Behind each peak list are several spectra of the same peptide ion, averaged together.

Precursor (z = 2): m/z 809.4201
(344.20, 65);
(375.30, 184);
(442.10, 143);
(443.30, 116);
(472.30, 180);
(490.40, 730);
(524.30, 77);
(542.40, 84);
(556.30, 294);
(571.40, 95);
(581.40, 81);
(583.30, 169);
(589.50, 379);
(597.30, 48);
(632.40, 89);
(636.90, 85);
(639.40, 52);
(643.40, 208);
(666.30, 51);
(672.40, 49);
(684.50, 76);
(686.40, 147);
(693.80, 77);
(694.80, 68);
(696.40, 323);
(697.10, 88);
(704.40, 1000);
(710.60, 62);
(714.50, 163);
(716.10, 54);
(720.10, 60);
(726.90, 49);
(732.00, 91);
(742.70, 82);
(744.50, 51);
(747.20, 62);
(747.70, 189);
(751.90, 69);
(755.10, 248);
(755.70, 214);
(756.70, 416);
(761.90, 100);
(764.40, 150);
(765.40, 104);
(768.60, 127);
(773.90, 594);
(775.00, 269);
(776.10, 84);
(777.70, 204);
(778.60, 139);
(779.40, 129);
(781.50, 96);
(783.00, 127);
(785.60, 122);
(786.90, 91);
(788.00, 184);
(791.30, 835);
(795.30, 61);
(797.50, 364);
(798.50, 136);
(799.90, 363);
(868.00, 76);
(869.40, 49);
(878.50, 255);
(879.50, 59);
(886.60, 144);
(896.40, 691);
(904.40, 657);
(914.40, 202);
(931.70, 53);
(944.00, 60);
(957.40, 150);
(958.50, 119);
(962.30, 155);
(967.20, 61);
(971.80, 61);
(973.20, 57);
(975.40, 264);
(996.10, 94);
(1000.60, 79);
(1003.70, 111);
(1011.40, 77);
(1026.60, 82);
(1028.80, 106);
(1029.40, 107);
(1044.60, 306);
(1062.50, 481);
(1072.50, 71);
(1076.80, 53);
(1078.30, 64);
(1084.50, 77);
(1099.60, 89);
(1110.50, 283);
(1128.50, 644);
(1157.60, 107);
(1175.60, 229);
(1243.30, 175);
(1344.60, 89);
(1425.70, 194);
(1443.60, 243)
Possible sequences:
* DVEVISATVDVDTVR, probability 99%
Theoretical neutral mass: 1616.8257 Da | Bond coverage: 12 of 14 | Protein match: Putative glutamine-dependent NAD(+) synthetase (SPCC553.02, O74940) | Position in protein: 265-279 | Taxon: Schizosaccharomyces pombe | Order not fixed by the main ion series: V2-E3, T8-V9
Peak annotations: 375.30 [y3] | 490.40 [y4] | 589.50 [y5] | 704.40 [y6] | 904.40 [y8] | 975.40 [y9] | 1062.50 [y10] | 1175.60 [y11] | 751.90 [y14^2] | 344.20 [b3] | 556.30 [b5] | 643.40 [b6] | 714.50 [b7] | 914.40 [b9] | 1029.40 [b10] | 1128.50 [b11] | 1344.60 [b13] | 1443.60 [b14] | 472.30 [y4-18] | 1157.60 [y11-18] | 696.40 [b7-18] | 896.40 [b9-18] | 1011.40 [b10-18] | 1110.50 [b11-18] | 1425.70 [b14-18] | 686.40 [y6-18 or a7]

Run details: In terms of species, the sample is from Schizosaccharomyces pombe. Fragment ions were generated by CID. Fragments were measured at unit resolution, so match them within 0.5 m/z.